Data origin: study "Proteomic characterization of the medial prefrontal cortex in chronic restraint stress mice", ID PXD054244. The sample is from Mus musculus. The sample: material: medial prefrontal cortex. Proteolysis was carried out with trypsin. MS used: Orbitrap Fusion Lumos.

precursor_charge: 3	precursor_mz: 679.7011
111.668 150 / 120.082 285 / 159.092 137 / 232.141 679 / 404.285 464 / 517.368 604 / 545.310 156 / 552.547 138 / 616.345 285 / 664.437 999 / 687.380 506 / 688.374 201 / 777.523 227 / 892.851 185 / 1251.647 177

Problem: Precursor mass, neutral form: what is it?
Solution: 2036.081 Da, calculated as (m/z − 1.00728) × 3.

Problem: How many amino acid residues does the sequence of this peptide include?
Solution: Number of residues: 16.

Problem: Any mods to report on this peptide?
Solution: Yes. To be listed: a TMTpro tag on the N-terminus.

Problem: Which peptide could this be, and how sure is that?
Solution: (tmtpro)-VIFLEDDDVAAVVDGR [0.99]

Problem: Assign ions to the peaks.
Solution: 232.141 -> y2 | 545.310 -> y5 | 616.345 -> y6 | 687.380 -> y7 | 404.285 -> b1 | 517.368 -> b2 | 664.437 -> b3 | 777.523 -> b4 | 1251.647 -> b8 | 120.082 -> F immonium

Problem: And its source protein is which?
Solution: Glutamine--fructose-6-phosphate aminotransferase [isomerizing] 1 (Gfpt1, P47856), residues 289 to 304.

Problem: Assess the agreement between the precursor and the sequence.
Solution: Calculated m/z: 679.6990; error: +3.1 ppm.

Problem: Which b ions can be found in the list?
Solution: b1, b2, b3, b4 and b8.